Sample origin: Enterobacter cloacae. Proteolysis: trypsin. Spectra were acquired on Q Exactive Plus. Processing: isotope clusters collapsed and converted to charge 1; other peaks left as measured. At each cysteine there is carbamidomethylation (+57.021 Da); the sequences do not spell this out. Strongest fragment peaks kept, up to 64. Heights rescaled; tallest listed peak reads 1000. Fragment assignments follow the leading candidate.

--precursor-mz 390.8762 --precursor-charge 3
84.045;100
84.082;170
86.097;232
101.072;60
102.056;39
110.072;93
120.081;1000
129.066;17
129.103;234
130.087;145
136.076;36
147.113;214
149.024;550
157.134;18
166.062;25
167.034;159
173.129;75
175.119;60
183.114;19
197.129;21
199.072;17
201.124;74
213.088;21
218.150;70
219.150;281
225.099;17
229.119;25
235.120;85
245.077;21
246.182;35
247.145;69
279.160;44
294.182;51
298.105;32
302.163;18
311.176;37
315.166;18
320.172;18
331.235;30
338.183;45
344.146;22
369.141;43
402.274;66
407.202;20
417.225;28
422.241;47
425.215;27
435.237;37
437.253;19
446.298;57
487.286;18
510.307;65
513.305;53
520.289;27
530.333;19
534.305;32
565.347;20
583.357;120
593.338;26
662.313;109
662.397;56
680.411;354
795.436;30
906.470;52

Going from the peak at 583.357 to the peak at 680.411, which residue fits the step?
The observed gap, 97.054, agrees with the residue mass of proline (P), 97.053.

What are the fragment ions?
{"147.113": "y1 +K", "246.182": "y2 +V", "173.129": "y3++ +V", "446.298": "y4 +T", "583.357": "y5 +H", "680.411": "y6 +P", "795.436": "y7 +D", "247.145": "b2 +FV", "129.103": "y1-H2O", "130.087": "y1-NH3", "565.347": "y5-H2O", "662.397": "y6-H2O", "906.470": "y8-H2O", "219.150": "a2", "183.114": "int TV-H2O", "201.124": "int TV", "213.088": "int DP", "229.119": "int VE", "235.120": "int PH", "245.077": "int ED", "320.172": "int HTV-H2O", "338.183": "int HTV", "344.146": "int VED", "435.237": "int PHTV", "437.253": "int HTVV", "534.305": "int PHTVV", "84.045": "E-H2O immonium", "84.082": "K-NH3 immonium", "102.056": "E immonium", "110.072": "H immonium", "120.081": "F immonium"}

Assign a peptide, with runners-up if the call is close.
1. FVEDPHTVVK, confident

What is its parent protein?
RNA-binding transcriptional accessory protein (N5E88_01740, A0AA42QV65), residues 687 to 696 (shared; other genes: 11).

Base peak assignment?
That peak, m/z 120.081, is F immonium: the immonium ion of phenylalanine.

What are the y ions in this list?
y1, y2, y3, y4, y5, y6 and y7.